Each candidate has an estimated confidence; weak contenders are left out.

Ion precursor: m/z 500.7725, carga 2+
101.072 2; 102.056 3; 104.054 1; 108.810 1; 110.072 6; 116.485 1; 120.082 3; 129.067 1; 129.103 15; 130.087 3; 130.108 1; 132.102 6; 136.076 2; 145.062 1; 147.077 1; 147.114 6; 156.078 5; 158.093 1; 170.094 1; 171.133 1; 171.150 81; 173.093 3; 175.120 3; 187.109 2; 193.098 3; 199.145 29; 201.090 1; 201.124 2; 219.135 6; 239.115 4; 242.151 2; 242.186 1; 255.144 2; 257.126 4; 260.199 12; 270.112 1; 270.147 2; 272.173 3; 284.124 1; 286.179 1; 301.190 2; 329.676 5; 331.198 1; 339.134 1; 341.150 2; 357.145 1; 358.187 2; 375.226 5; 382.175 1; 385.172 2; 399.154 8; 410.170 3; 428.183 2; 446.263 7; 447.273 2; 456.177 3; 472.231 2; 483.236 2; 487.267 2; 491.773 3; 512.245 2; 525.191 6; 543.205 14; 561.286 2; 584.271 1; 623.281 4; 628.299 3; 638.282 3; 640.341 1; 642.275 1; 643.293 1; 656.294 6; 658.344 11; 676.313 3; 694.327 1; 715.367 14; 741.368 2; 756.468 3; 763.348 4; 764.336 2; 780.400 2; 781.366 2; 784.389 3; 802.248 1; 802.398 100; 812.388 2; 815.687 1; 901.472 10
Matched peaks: 147.114 (y1 +K), 260.199 (y2 +I), 375.226 (y3 +D), 446.263 (y4 +A), 561.286 (y5 +D), 658.344 (y6 +P), 329.676 (y6++), 715.367 (y7 +G), 358.187 (y7++), 802.398 (y8 +S), 901.472 (y9 +V), 199.145 (b2 +VV), 286.179 (b3 +S), 129.103 (y1-H2O), 130.087 (y1-NH3), 242.186 (y2-H2O), 784.389 (y8-H2O), 171.150 (a2), 145.062 (internal-SG), 187.109 (internal-VS), 270.112 (internal-GPD), 284.124 (internal-PDA), 341.150 (internal-GPDA), 357.145 (internal-SGPD), 399.154 (internal-PDAD), 130.108 (y1-H2O 13C)
Peptide: VVSGPDADIK, almost certain
Mods: none
Formula: C43H73N11O16
Precursor error: +6.8 ppm
Explained intensity: 67%
Bond coverage: 9 of 9
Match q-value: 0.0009

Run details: The sample was obtained from Desulfofundulus sp. TPOSR. Recorded for this sample: strain: TPOSR (DSM 110707); genome: GCF_011393055.1; material: cells; treatment: methanol (20 mM) as electron donor; time: mid-exponential phase. Cleaved with trypsin. Instrument and fragmentation method: Orbitrap Exploris 480, HCD.